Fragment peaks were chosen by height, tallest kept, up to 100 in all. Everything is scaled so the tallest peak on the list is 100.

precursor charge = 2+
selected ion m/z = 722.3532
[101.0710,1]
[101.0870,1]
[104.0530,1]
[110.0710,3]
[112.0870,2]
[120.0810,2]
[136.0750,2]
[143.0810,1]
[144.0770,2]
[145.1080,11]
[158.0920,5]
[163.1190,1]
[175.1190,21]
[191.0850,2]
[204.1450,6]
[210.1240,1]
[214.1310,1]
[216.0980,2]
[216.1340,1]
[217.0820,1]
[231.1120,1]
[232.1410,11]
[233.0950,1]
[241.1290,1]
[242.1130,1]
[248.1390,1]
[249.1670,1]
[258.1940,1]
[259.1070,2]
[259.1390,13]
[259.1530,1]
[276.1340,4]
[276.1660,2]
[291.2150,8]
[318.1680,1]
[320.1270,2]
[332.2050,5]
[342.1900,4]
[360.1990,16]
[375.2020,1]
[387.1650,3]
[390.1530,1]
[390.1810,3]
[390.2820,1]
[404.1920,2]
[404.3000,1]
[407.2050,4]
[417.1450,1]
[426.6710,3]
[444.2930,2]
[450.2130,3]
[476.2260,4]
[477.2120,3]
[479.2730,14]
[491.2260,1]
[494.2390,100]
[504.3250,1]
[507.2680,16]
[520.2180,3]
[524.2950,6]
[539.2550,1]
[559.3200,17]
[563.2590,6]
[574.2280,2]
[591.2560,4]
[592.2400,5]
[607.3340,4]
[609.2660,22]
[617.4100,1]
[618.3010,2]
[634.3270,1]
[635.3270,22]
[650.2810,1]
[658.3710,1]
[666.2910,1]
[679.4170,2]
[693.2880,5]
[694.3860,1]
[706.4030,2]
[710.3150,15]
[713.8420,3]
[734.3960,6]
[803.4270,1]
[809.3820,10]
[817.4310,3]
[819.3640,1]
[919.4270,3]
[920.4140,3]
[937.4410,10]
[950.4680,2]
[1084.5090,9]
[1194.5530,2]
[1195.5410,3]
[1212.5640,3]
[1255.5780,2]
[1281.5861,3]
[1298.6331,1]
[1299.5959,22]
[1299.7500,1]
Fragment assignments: 101.07 Q immonium, 104.05 M immonium, 112.09 R-NH3 immonium, 120.08 F immonium, 145.11 intact tag, 158.09 y1-NH3, 175.12 y1, 204.15 a1, 217.08 int(TN(+0.98)), 232.14 b1, 233.10 int(MT), 248.14 int(QF-CO), 259.14 y2-NH3, 276.13 int(QF), 276.17 y2, 320.13 int(SMT), 332.21 a2, 342.19 b2-H2O, 360.20 b2, 375.20 int(FQV), 390.18 y3-NH3, 404.19 int(QFQ), 407.21 y3, 476.23 y4-H2O, 477.21 y4-NH3, 479.27 a3, 494.24 y4, 507.27 b3, 591.26 y5-H2O, 592.24 y5-NH3, 607.33 a4, 609.27 y5, 618.30 b4-NH3, 635.33 b4, 693.29 y6-NH3, 706.40 a5, 710.32 y6, 713.84 prec-NH3^2, 734.40 b5, 809.38 y7, 817.43 b6-H2O, 919.43 y8-H2O, 920.41 y8-NH3, 937.44 y8, 950.47 b7, 1084.51 y9, 1194.55 y10-H2O, 1195.54 y10-NH3, 1212.56 y10
First choice: (+144.10)-SQFQVTN(+0.98)SMTR
Match confidence: 99%
PTMs: an iTRAQ 4-plex tag on the N-terminus and deamidation on N7 | Measured neutral mass: 1442.692 Da | Order not shown by the fragments: none

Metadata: In terms of species, the sample is from Mus musculus. Conditions of this sample: material: sperm; itraq mix: Cmtm4 knockout and wild type. Proteolysis was carried out with trypsin. Which instrument? Q Exactive.